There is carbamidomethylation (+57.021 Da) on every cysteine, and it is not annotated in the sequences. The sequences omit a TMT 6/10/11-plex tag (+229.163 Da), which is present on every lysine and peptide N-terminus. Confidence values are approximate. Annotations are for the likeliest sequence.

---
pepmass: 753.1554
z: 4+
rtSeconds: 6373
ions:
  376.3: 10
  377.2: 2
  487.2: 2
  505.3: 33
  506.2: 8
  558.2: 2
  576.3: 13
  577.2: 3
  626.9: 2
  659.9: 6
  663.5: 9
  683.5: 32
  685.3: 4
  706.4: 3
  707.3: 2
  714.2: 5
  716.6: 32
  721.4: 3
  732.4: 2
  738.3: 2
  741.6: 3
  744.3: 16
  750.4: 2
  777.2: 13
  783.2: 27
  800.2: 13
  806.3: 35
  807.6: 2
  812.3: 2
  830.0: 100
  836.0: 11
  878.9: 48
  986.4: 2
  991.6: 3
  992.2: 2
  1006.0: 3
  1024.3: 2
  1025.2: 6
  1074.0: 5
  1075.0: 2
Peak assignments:
y1: 376.3
y1 M+1: 377.2
y2: 505.3
y2 M+1: 506.2
y3: 576.3
y3 M+1: 577.2
y4: 663.5
b14+++: 683.5
b15+++: 716.6
y5-H2O: 732.4
y5: 750.4
b17-H2O+++: 777.2
b17+++: 783.2
b19+++: 836.0
b20+++: 878.9
b15++: 1074.0
Peptide: HKEECLMFESGAVAVLSSAEK
Chance of being right: 0.99
Elemental formula: C123[13C]12H220N29[15N]3O40S2; Explained intensity: 53%; Bonds covered: 7 of 20; Protein's organism: Mus musculus; Measured neutral mass: 3008.592 Da; Order not fixed by the main ion series: H1-A14

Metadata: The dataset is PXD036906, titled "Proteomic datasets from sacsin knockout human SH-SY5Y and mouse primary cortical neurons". The sample under study is from Mus musculus. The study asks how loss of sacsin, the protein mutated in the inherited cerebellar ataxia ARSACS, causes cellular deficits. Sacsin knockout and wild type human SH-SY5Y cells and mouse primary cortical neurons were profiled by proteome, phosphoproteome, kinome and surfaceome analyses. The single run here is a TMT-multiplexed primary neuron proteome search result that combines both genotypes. Protein cleavage by trypsin. Precursors were fragmented using CID. Fragment masses are of low resolution, good to about 0.5 m/z.